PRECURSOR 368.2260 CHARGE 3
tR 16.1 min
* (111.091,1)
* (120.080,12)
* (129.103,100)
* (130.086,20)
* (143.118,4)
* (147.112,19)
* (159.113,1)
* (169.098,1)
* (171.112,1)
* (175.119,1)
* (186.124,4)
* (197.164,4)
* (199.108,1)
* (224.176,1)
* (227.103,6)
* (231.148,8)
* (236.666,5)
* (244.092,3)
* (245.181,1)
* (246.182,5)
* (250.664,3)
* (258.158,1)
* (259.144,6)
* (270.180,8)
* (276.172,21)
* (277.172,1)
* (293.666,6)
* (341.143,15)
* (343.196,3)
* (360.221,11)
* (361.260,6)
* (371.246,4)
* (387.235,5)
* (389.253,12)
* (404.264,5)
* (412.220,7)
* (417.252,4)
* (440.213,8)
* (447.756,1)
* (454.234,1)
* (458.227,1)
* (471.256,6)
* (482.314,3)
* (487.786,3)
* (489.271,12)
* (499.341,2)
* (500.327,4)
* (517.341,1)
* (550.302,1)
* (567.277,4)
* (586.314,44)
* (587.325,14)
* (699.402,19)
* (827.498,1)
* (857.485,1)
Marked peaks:
m/z 120.080: immonium F
m/z 129.103: y1-H2O
m/z 130.086: y1-NH3
m/z 147.112: y1
m/z 199.108: internal-PE-CO
m/z 227.103: internal-PE
m/z 244.092: internal-EN
m/z 246.182: y2
m/z 250.664: b4-NH3²⁺
m/z 258.158: b2-H2O
m/z 259.144: b2-NH3
m/z 276.172: b2
m/z 293.666: y5²⁺
m/z 341.143: internal-PEN
m/z 343.196: y3-NH3
m/z 360.221: y3
m/z 387.235: b3-NH3
m/z 389.253: internal-FKL
m/z 404.264: b3
m/z 440.213: internal-PENV
m/z 471.256: y4-H2O
m/z 487.786: y8²⁺
m/z 489.271: y4
m/z 499.341: b4-H2O
m/z 500.327: b4-NH3
m/z 517.341: b4
m/z 586.314: y5
m/z 699.402: y6
m/z 827.498: y7
m/z 857.485: b7
Peptide: KFKLPENVK - firm, 99%
PTMs: none; Molecular formula: C52H87N13O13; Intensity explained: 80%; Bonds covered: 8 of 8; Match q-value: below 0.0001; Residues whose order the peaks leave open: none

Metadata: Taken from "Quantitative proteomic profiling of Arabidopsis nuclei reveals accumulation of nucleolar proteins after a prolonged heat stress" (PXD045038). Source species: Arabidopsis thaliana. The study asks how heat stress changes the nuclear proteome of Arabidopsis seedlings. Nuclei were isolated from 15-day-old Col-0 seedlings at 22 °C, after 37 °C for 4 h or 24 h, and after 24 h recovery at 22 °C, with three biological replicates each, and analysed by label-free quantification. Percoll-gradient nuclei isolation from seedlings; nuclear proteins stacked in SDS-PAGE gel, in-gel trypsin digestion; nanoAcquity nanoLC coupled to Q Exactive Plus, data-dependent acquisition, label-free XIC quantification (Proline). The sample: strain: Col-0; material: seedling nuclei; time: 15-day-old seedlings; medium: MS medium with 1% sucrose; extract: nuclear protein extract. Protease for the digest: trypsin. The experiment used Q Exactive Plus as its mass spectrometer.